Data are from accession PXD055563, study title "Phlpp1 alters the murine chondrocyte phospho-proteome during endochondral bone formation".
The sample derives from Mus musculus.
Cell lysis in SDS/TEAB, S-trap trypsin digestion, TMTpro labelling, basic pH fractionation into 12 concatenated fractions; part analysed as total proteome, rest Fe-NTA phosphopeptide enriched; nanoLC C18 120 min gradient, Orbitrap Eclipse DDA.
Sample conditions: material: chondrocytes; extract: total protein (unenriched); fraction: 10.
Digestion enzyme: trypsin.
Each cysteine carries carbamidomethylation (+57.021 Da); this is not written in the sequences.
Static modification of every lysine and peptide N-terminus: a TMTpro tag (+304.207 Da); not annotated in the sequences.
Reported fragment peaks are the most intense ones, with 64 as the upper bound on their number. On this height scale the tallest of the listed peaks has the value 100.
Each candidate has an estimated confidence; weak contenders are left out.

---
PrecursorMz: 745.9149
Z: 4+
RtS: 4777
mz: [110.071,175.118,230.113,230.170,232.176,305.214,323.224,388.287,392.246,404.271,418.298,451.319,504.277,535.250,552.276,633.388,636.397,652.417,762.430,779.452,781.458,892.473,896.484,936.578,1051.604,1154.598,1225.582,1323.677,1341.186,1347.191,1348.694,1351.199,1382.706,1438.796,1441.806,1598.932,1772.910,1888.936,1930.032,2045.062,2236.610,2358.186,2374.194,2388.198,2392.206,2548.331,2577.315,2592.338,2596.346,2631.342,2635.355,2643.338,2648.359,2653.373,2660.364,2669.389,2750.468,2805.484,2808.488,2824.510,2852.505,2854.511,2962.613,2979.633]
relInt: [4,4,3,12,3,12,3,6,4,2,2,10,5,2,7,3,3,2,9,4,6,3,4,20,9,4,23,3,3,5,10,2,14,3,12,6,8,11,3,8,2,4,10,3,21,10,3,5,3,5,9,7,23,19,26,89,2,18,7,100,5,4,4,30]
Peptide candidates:
#1 SIQEIQELDKDDESLRK with a sodium ion in place of a proton (+21.982 Da); the site is not settled, 90%
From protein: Rho GDP-dissociation inhibitor 1 (Arhgdia, Q99PT1)
Annotated peaks:
mz,ion
451.32,y1
404.27,y4²⁺
936.58,y5
1051.60,y6
1598.93,y8
392.25,b1
633.39,b3
762.43,b4
1154.60,b7
1382.71,b9
1930.03,b11
2045.06,b12
305.21,cleaved tag